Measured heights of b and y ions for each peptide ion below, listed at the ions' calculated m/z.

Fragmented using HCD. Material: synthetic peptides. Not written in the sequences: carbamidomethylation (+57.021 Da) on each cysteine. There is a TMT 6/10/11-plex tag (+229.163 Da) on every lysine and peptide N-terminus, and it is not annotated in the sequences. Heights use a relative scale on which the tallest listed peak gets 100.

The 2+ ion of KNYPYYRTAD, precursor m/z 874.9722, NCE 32
462.23 18% = y(4)+
562.83 38% = b(5)++
587.43 58% = b(1)+
625.29 15% = y(5)+
644.36 24% = b(6)++
701.47 33% = b(2)+
722.41 100% = b(7)++
772.93 57% = b(8)++
808.45 83% = b(9)++
864.53 56% = b(3)+
885.41 65% = y(7)+
1048.47 24% = y(8)+
1124.65 14% = b(5)+
1162.52 29% = y(9)+
1287.71 7% = b(6)+

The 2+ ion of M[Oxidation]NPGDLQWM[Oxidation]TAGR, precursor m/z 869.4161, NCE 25
175.12 10% = y(1)+
232.14 5% = y(2)+
303.18 8% = y(3)+
377.21 40% = b(1)+
404.23 10% = y(4)+
491.25 60% = b(2)+
551.26 6% = y(5)+
737.34 7% = y(6)+
760.35 96% = b(5)+
865.40 5% = y(7)+
873.43 13% = b(6)+
978.48 100% = y(8)+
1001.49 19% = b(7)+
1150.53 4% = y(10)+
1187.57 11% = b(8)+
1247.58 50% = y(11)+
1334.61 8% = b(9)+
1361.63 33% = y(12)+

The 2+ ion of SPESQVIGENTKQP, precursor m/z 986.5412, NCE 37
317.20 100% = b(1)+
543.30 30% = b(3)+
601.39 17% = y(3)+
630.33 15% = b(4)+
702.43 16% = y(4)+
758.39 61% = b(5)+
816.48 15% = y(5)+
828.44 4% = y(13)++
857.46 50% = b(6)+
864.98 42% = b(12)++
929.01 50% = b(13)++
945.52 6% = y(6)+
970.54 26% = b(7)+
1002.54 38% = y(7)+
1027.56 8% = b(8)+
1115.63 19% = y(8)+
1156.60 12% = b(9)+
1214.69 8% = y(9)+
1270.65 6% = b(10)+
1429.78 6% = y(11)+
1655.88 5% = y(13)+